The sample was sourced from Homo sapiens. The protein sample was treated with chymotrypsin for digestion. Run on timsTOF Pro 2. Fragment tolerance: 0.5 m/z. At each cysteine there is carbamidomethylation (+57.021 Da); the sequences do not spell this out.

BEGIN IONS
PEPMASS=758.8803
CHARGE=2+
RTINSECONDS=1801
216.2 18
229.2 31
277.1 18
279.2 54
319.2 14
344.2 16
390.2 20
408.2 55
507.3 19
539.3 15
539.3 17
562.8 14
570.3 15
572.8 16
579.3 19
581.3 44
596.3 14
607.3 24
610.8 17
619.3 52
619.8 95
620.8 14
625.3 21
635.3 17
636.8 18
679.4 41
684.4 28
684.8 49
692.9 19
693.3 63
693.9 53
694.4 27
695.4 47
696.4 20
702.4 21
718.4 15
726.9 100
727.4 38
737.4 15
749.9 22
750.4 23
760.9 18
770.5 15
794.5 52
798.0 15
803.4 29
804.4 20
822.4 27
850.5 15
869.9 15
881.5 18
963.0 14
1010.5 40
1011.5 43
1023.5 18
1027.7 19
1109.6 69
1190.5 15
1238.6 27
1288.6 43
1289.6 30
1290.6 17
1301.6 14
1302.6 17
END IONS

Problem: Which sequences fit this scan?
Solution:
1. SKPPEGVVSEVEM[+15.9949]L (prob. 99%)

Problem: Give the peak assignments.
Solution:
619.8	b12(2+)
1109.6	b11
693.3	b13(2+)
408.2	y3
279.2	y2
794.5	b8
695.4	b7
1010.5	b10
822.4	y7
1238.6	b12
749.9	parent-H2O(2+)
390.2	y3-H2O
696.4	b7 iso1
507.3	y4
579.3	b6-NH3
216.2	b2
881.5	b9
539.3	b5
1301.6	y12
596.3	b6

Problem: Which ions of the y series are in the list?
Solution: y2, y3, y4, y7 and y12.

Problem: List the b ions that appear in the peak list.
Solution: b2, b5, b6, b7, b8, b9, b10, b11, b12 and b13.

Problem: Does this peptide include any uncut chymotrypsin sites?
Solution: No missed cleavages.

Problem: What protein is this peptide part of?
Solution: A-kinase anchor protein 12 (AKAP12, Q02952), residues 490 to 503.